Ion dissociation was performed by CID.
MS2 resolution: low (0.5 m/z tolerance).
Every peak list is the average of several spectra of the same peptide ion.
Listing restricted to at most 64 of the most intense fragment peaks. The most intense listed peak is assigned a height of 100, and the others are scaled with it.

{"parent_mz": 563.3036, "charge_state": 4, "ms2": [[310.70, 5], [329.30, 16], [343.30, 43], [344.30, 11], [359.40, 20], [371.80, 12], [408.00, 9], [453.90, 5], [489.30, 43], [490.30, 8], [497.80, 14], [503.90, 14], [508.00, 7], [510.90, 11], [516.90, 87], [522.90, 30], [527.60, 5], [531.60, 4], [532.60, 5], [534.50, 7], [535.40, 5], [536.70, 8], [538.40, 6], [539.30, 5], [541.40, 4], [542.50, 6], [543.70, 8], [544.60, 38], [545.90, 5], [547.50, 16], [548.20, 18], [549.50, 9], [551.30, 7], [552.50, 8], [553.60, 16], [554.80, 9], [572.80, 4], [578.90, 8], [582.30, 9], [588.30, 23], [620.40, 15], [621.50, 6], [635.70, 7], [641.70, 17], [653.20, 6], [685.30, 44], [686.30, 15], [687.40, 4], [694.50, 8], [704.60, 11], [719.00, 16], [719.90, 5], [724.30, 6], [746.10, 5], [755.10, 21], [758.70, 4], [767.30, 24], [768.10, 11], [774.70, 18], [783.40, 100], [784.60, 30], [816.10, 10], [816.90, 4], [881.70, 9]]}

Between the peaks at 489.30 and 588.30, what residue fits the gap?
Taking the difference yields 99.00, in agreement with valine (V), residue mass 99.07.

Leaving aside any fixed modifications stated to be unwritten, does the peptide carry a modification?
Yes. What should be reported: carbamidomethylation on C18.

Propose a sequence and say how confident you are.
LGPRPVPPPRPENTGPVC(cam)PGR, very high

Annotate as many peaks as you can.
b15^2 at 783.40, y6 at 685.30, y6^2 at 343.30, y4 at 489.30, y15^3 at 544.60, b15^3 at 522.90, y14^2 at 767.30, y5 at 588.30, b14^2 at 755.10, b7^2 at 359.40, b18^3 at 641.70, y13^2 at 719.00, y3 at 329.30, b6 at 620.40, y6+i at 686.30, b14^3 at 503.90, y7^2 at 371.80, b13^2 at 704.60, y15^2 at 816.10, b17^2 at 881.70, b8^2 at 408.00, y4+i at 490.30, b10^2 at 534.50, b6+i at 621.50

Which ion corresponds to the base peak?
The peak at m/z 783.40 comes from b15^2, that is, the first 15 residues (LGPRPVPPPRPENTG), charge 2+.